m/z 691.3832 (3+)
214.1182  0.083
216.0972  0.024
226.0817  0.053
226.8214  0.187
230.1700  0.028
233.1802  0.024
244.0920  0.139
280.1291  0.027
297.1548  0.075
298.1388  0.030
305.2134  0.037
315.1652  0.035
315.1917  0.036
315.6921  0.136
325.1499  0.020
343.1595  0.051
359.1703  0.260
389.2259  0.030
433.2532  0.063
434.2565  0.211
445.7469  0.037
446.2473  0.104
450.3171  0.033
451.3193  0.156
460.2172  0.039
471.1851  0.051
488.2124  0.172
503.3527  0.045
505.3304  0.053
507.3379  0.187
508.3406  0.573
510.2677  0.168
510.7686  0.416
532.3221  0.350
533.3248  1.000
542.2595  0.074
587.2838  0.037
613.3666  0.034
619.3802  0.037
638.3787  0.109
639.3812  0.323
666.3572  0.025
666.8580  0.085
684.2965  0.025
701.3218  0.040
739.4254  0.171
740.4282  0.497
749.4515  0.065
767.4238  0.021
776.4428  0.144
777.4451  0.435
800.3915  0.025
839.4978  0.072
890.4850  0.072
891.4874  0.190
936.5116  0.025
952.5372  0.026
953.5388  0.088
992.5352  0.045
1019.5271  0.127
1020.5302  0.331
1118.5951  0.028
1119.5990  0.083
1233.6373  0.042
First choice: (+304.21)-EVPFNEVNVTMGK(+304.21), 99%
Chemical formula: C80[13C]14H152N18[15N]4O27S | Precursor error: +0.4 ppm | Bond coverage: 11 of 12 | Organism: Bdellovibrio bacteriovorus | Neutral mass: 2071.128 Da | Order taken from the database: P3-F4
Peaks accounted for:
214.1182 internal VN
216.0972 internal NE-CO
226.0817 internal NE-H2O
244.0920 internal NE
297.1548 internal NVT-H2O
305.2134 cleaved tag
315.1652 internal NVT
325.1499 internal NEV-H2O
343.1595 internal NEV
359.1703 internal PFN
434.2565 b1
451.3193 y1
488.2124 internal PFNE
505.3304 a2
508.3406 y2
533.3248 b2
587.2838 internal PFNEV
639.3812 y3
701.3218 internal PFNEVN
740.4282 y4
749.4515 a4
777.4451 b4
839.4978 y5
891.4874 b5
936.5116 y6-NH3
953.5388 y6
992.5352 a6
1020.5302 b6
1119.5990 b7
1233.6373 b8

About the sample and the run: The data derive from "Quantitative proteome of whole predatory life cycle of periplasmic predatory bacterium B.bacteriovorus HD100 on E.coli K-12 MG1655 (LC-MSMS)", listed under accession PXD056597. The sample was taken from Bdellovibrio bacteriovorus HD100. The sample: strain: HD100 and K-12 MG1655; material: cell pellet; genotype: wild type; medium: Ca/HEPES buffer. The enzyme used for digestion was trypsin. Recorded on Orbitrap Fusion Lumos.